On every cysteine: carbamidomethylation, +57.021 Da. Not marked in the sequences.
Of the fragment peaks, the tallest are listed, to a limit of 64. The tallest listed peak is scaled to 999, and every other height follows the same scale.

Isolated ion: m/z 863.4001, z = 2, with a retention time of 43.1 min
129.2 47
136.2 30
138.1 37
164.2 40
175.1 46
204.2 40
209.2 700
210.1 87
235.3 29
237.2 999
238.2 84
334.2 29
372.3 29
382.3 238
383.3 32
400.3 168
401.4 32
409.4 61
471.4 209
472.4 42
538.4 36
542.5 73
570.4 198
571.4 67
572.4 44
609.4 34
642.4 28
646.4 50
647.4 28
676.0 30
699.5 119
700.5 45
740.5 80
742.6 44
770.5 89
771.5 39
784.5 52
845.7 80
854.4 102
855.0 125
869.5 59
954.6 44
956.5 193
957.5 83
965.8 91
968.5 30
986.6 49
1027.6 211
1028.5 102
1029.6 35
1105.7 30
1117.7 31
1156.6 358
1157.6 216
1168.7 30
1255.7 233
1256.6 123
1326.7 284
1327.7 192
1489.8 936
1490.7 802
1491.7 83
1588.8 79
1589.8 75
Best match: HVYAVEASEMAEYAR [0.99]
Elemental formula: C75H112N20O25S
Calculated mass: 1724.7828 Da
Mass error: +1.6 ppm
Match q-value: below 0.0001
Identified fragments: 237.2 is b2 | 1489.8 is y13 | 1490.7 is y13 isotope | 209.2 is a2 | 1156.6 is y10 | 1326.7 is y12 | 382.3 is b3-H2O | 1255.7 is y11 | 1157.6 is y10 isotope | 1027.6 is y9 | 471.4 is b4 | 570.4 is b5 | 956.5 is y8 | 1327.7 is y12 isotope | 400.3 is b3 | 1256.6 is y11 isotope | 699.5 is b6 | 854.4 is parent-H2O^2+ | 1028.5 is y9 isotope | 770.5 is b7 | 957.5 is y8 isotope | 740.5 is y6 | 1588.8 is y14 | 1589.8 is y14 isotope | 542.5 is a5 | 571.4 is b5 isotope | 409.4 is y3 | 869.5 is y7 | 986.6 is b9 | 175.1 is y1 | 700.5 is b6 isotope | 472.4 is b4 isotope | 771.5 is b7 isotope | 538.4 is y4 | 609.4 is y5 | 401.4 is b3 isotope | 1117.7 is b10 | 968.5 is b9-H2O | 136.2 is imm Y | 372.3 is a3

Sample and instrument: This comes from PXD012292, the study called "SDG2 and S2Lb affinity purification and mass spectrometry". Derived from Arabidopsis thaliana. Sample details: material: seedlings; time: 10 days old. Peptides were generated by digestion with trypsin. MS/MS acquired on Orbitrap Fusion. Expect fragment mass errors of up to 0.5 m/z.